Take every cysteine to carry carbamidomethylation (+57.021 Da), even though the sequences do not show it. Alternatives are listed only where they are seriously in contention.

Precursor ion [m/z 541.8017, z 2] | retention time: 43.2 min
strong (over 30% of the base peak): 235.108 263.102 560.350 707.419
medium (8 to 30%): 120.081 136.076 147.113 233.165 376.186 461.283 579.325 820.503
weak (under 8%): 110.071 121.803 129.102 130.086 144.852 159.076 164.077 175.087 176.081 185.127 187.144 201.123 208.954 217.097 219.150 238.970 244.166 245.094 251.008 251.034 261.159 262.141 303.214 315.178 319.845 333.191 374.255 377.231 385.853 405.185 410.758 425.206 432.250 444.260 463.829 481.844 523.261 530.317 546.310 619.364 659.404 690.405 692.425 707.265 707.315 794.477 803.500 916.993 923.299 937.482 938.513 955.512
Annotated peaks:
mz,ion
707.42,y6
235.11,a2
263.10,b2
560.35,y5
461.28,y4
820.50,y7
376.19,b3
120.08,imm. F
233.17,FI-CO internal
147.11,y1
129.10,y1-H2O
130.09,y1-NH3
261.16,FI internal
374.26,y3
444.26,y4-NH3
410.76,y7++
303.21,y2
159.08,SA internal
315.18,SAR internal
245.09,b2-H2O
Top hit: DFIFVSARK
Confidence: 99%
Chemical formula: C51H79N13O13; Theoretical neutral mass: 1081.5920 Da; Backbone bonds with an ion: 7 of 8; Stretches of unproven order: D1-F2

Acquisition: Species: Homo sapiens. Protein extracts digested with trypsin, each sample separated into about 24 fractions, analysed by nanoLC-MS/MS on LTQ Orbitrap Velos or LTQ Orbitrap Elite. Digested with trypsin. MS/MS fragmentation: HCD.